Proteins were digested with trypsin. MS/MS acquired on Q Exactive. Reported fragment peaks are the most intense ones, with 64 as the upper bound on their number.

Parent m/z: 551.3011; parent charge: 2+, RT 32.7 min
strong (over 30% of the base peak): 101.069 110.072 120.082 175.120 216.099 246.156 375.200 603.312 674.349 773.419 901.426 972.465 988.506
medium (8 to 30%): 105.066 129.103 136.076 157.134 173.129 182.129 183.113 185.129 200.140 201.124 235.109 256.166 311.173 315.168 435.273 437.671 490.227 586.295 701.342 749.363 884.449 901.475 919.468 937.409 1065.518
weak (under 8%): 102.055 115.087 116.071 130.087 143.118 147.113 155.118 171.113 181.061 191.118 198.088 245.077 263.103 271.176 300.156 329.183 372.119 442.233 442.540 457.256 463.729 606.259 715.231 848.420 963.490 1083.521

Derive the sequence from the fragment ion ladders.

The precursor at m/z 551.3011 with charge 2+ has a neutral mass of 1100.588 Da.

y series from the C-terminal end, starting value H2O + H+ (19.018):
y1 175.120: +156.102 = R
y2 246.156: +71.036 = A
y3 375.200: +129.044 = E
y4 490.227: +115.027 = D
y5 603.312: +113.085 = L/I
y6 674.349: +71.037 = A
y7 773.419: +99.070 = V
y8 901.475: +128.056 = Q
y9 988.506: +87.031 = S
Interval from the last y ion to the full peptide (MH+): 113.09 = L/I

Take a proton (1.007) as the start and read the b series from the N-terminus:
b2 201.124: +200.117 = a gap that could be L/I + S, or T + V
b3 329.183: +128.059 = Q

Record: peptide ISQVALDEAR, matched; mass 1100.583 Da, calculated. Caveat: nothing in these steps tells L from I.

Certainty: confident, 99%
Marked peaks: 102.055 is E immonium; 143.118 is int. VA-CO; 171.113 is int. VA; 173.129 is a2; 175.120 is y1; 183.113 is b2-H2O; 198.088 is int. SQ-H2O; 201.124 is b2; 216.099 is int. SQ; 245.077 is int. DE; 246.156 is y2; 300.156 is int. ALD; 311.173 is b3-H2O; 315.168 is int. SQV; 329.183 is b3; 375.200 is y3; 442.233 is y8-H2O^2+; 490.227 is y4; 603.312 is y5; 674.349 is y6; 773.419 is y7; 884.449 is y8-NH3; 901.475 is y8; 988.506 is y9
Probable co-eluting peptide: AIAVYPQGER, charge 2, m/z 552.30; its peaks: 185.129 is b2; 256.166 is b3; 586.295 is y5; 749.363 is y6; 919.468 is y8